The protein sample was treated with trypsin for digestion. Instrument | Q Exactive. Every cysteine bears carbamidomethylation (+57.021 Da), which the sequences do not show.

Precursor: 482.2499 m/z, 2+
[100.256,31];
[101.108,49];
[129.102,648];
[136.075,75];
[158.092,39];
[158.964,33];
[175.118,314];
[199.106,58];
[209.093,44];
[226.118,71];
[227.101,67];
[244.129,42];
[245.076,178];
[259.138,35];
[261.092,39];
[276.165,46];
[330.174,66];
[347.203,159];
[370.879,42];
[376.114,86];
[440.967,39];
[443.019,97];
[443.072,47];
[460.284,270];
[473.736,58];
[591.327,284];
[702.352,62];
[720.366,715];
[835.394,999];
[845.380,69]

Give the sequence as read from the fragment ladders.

Precursor (2+) at m/z 482.2499: neutral mass 962.485 Da.

Start at 19.018 (water plus a proton) and follow the y series from the C-terminus:
y1 175.118: +156.100 = R
y2 276.165: +101.047 = T
y3 347.203: +71.038 = A
y4 460.284: +113.081 = L/I
y5 591.327: +131.043 = M
y6 720.366: +129.039 = E
y7 835.394: +115.028 = D
Intact peptide (MH+) less the final y ion: 128.10 = K

KDEMIATR matches; calculated mass 962.486 Da. The ladders do not distinguish L from I.

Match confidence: 99%
Interpreted peaks:
835.394: y7
720.366: y6
175.118: y1
591.327: y5
460.284: y4
245.076: DE internal
347.203: y3
376.114: DEM internal
226.118: b2-H2O
227.101: b2-NH3
330.174: y3-NH3
702.352: y6-H2O
473.736: prec-NH3²⁺
101.108: a1
276.165: y2
244.129: b2
158.092: y1-NH3
259.138: y2-NH3